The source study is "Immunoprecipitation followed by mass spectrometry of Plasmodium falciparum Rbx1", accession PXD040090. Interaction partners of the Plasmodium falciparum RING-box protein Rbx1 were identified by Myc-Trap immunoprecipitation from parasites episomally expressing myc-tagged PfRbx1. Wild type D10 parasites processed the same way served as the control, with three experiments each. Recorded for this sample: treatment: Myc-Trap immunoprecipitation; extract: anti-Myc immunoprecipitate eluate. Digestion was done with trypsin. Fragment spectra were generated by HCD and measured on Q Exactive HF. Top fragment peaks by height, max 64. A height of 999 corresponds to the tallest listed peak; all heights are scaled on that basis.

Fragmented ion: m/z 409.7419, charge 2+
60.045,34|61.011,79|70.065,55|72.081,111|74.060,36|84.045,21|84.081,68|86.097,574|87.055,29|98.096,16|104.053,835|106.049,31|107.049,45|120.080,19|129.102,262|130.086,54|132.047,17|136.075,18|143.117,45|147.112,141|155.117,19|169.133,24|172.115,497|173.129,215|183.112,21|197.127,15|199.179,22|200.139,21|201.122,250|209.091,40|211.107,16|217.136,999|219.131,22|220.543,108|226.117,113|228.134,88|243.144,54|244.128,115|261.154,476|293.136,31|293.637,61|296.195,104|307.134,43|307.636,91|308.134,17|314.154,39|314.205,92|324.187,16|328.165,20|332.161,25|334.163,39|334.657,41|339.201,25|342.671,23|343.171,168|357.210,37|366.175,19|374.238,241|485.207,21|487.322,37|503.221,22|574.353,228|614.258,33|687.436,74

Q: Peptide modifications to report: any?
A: No, there is none to report.

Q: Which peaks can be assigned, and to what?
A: {"a2": 217.136, "imm(M)": 104.053, "imm(L/I)": 86.097, "y2": 261.154, "y1-18": 129.102, "int(LS)": 201.122, "y3": 374.238, "y5": 574.353, "int(LS-28)": 173.129, "y1": 147.112, "y2-17": 244.128, "int(LSI-18)": 296.195, "int(LSI)": 314.205, "int(IN)": 228.134, "y6": 687.436, "imm(K-17)": 84.081, "y2-18": 243.144, "y1-17": 130.086, "b3-18": 314.154, "y4": 487.322, "y3-17": 357.210, "imm(S)": 60.045, "imm(N)": 87.055, "b3": 332.161, "int(LS-18)": 183.112, "int(IN-28)": 200.139}

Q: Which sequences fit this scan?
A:
* MLSIINK (prob. 99%)

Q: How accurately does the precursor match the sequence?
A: From the calculated m/z, 409.7439, an error of -4.8 ppm follows.